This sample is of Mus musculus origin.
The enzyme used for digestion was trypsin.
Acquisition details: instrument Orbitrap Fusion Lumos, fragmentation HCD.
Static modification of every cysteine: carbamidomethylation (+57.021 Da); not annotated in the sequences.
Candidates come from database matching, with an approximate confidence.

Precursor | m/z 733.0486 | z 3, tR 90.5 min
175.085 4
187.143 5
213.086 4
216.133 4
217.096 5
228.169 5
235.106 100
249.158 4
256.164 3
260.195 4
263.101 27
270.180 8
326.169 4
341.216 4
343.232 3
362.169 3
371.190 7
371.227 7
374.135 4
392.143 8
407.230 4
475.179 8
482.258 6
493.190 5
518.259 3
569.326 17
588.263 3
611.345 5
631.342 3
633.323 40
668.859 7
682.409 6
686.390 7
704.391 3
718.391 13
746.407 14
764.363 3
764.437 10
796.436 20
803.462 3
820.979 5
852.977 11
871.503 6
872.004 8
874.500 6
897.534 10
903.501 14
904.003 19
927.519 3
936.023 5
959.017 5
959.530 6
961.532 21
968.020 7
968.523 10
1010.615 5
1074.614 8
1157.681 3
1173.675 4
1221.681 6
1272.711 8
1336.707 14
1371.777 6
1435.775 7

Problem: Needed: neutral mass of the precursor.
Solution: Take the m/z, subtract 1.00728, multiply what remains by 3, and you get 2196.124 Da.

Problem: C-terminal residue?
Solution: Residue: lysine (K).

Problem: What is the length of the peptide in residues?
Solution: 18 residues in total.

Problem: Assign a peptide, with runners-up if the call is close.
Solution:
  DFETLK(+27.99)VDFLSKLPEM(+15.99)LK | 0.90

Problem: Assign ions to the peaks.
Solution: {"216.13": "int. SK", "228.17": "int. K(+27.99)V-CO", "235.11": "a2+", "256.16": "int. K(+27.99)V", "260.20": "y2+", "263.10": "b2+", "270.18": "int. LK(+27.99)", "343.23": "y3-CH4SO+", "362.17": "int. VDF", "371.19": "int. K(+27.99)VD", "371.23": "int. TLK(+27.99)", "374.14": "b3-H2O+", "392.14": "b3+", "407.23": "y3+", "475.18": "b4-H2O+", "493.19": "b4+", "518.26": "y4-H2O+", "569.33": "y5-CH4SO+", "588.26": "b5-H2O+", "611.35": "y10++", "633.32": "y5+", "668.86": "y11++", "682.41": "y6-CH4SO+", "686.39": "y12-CH4SO++", "718.39": "y12++", "746.41": "y6+", "764.44": "y13-CH4SO++", "796.44": "y13++", "820.98": "y14-CH4SO++", "852.98": "y14++", "871.50": "y15-CH4SO++", "872.00": "y15-CH4SO++ isotope", "874.50": "y7+", "897.53": "y8-CH4SO+", "903.50": "y15++", "904.00": "y15++ isotope", "936.02": "y16-CH4SO++", "959.02": "y16-H2O++", "961.53": "y8+", "968.02": "y16++", "968.52": "y16++ isotope", "1010.62": "y9-CH4SO+", "1074.61": "y9+", "1157.68": "y10-CH4SO+", "1221.68": "y10+", "1272.71": "y11-CH4SO+", "1336.71": "y11+", "1371.78": "y12-CH4SO+", "1435.78": "y12+"}

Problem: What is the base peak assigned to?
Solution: m/z 235.106 represents a2+, namely the first 2 residues (DF), charge 1+, minus CO.